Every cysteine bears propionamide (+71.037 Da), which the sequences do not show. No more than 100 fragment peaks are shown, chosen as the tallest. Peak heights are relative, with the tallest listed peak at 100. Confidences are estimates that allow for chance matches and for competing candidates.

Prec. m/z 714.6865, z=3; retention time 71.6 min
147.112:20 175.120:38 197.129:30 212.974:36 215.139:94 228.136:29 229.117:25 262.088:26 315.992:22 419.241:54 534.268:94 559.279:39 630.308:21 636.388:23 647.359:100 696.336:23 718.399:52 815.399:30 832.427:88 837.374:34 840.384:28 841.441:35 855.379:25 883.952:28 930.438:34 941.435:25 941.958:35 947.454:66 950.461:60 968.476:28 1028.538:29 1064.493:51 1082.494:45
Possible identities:
- EISGTHTEINLDNAIDMIR - 0.99
Formula: C89H148N26O33S; Mass error: -2.2 ppm; Intensity explained: 72%; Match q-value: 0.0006; Organism: Bos taurus; Termini: one end was not made by the enzyme; Residues the ladder does not order: E1-I2, S3-E8, M17-I18
Labelled peaks:
175.120  y1
215.139  a2
228.136  int IN
229.117  int LD
419.241  y3
534.268  y4
647.359  y5
718.399  y6
815.399  y7-NH3
832.427  y7
837.374  b8-H2O
855.379  b8
930.438  y8-NH3
941.958  y17-NH3^2
947.454  y8
950.461  y17^2
968.476  b9
1064.493  b10-H2O
1082.494  b10

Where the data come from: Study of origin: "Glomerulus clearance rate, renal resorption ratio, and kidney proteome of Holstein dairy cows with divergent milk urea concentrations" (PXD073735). Sample source (organism): Bos taurus. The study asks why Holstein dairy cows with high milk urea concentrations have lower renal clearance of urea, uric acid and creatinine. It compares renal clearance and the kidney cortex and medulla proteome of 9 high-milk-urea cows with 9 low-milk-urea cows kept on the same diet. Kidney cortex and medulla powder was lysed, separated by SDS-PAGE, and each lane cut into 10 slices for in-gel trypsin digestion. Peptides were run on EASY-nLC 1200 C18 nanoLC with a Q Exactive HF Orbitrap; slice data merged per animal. The sample: strain: German Holstein; material: kidney cortex and medulla; medium: total mixed ration, 15% crude protein. Protease used: trypsin. Instrument for these spectra: Q Exactive HF.